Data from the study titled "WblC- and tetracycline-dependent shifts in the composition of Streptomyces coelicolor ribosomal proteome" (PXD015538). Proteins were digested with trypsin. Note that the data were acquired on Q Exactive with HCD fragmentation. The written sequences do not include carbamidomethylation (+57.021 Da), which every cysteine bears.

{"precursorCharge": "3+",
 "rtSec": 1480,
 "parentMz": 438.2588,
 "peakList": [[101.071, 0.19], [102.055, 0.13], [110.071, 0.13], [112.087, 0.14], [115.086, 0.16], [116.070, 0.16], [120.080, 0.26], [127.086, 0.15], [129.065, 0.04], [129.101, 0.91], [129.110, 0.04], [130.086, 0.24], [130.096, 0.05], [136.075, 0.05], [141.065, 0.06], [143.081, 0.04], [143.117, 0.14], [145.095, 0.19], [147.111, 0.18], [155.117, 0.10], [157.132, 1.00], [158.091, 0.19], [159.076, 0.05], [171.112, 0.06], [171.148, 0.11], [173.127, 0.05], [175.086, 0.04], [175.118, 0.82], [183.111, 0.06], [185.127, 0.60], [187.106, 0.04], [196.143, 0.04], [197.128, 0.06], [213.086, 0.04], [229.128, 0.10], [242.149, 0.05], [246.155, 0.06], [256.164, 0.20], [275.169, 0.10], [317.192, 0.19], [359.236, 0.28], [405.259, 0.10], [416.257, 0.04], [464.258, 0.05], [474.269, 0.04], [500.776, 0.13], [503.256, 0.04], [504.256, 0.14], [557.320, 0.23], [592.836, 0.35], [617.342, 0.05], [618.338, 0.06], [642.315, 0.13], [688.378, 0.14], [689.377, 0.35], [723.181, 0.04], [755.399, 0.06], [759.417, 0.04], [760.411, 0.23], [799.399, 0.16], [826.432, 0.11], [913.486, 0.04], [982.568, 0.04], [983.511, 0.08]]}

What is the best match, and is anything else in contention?
KALALGREDLAR
Confidence in the match: secure
Competing matches: none

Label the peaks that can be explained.
175.118: y1
246.155: y2
359.236: y3
474.269: y4
500.776: y9++
557.320: y10++
592.836: y11++
158.091: y1-NH3
229.128: y2-NH3
799.399: y7-NH3
983.511: y9-NH3
183.111: b2-NH3
242.149: internal ALG
256.164: internal ALA
102.055: immonium E
112.087: immonium R-NH3